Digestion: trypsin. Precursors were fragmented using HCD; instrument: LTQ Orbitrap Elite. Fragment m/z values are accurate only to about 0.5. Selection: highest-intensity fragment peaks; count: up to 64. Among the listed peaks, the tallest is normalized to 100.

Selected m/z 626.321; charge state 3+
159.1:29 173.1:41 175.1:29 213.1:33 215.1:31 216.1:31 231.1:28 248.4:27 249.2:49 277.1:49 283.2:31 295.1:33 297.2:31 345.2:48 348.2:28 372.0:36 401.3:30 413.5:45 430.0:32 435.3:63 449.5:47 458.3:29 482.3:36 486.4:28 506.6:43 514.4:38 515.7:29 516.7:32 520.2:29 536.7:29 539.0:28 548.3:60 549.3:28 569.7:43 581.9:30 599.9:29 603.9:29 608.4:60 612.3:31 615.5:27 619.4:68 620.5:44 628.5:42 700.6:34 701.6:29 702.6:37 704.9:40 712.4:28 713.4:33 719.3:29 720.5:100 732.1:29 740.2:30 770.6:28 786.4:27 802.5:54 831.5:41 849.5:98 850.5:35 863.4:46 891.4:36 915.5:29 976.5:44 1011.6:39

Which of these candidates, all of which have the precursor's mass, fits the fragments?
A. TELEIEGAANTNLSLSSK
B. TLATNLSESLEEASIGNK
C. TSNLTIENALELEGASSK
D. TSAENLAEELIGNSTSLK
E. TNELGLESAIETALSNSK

E: TNELGLESAIETALSNSK.

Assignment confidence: confident
Assigned peaks: 216.1 [b2], 345.2 [b3], 348.2 [y3], 435.3 [y4], 458.3 [b4], 548.3 [y5], 549.3 [y5 13C], 619.4 [y6], 628.5 [b6], 720.5 [y7], 831.5 [y16²⁺], 849.5 [y8], 850.5 [y8 13C], 915.5 [b9]